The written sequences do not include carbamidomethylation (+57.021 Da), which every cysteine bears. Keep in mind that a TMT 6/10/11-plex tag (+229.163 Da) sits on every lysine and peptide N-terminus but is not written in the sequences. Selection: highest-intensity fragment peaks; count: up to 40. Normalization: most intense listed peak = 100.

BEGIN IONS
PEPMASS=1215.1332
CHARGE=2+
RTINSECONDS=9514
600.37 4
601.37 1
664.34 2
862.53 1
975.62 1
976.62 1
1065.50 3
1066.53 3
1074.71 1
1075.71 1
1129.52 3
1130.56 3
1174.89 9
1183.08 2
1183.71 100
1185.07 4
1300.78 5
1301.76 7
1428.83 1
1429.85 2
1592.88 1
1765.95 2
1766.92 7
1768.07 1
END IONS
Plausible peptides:
1. TM(ox)ADSSYQPEVLNILSFLR: 90%
Theoretical neutral mass: 2428.2511 Da; Error: +0.3 ppm; Explained intensity: 16%; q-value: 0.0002; Protein match: Fermitin family homolog 1 (FERMT1, Q9BQL6); Residues: 476-494; Species: Homo sapiens; Precursor neutral mass: 2428.252 Da; Stretches of unproven order: T1-D4, S5-Y7, P9-E10, N13-R19
Assigned peaks:
* 862.53 = y7
* 975.62 = y8
* 1074.71 = y9
* 1300.78 = y11
* 1428.83 = y12
* 1765.95 = y15
* 664.34 = b4
* 1129.52 = b8
* 1766.92 = a14
* 1130.56 = b8+i

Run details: The sample was sourced from Homo sapiens. Sample conditions: fraction: 2. The digestion used trypsin. The peptide ions were fragmented by CID; the mass spectrometer was Orbitrap Fusion Lumos. The fragment scans are low resolution (about ±0.5 m/z).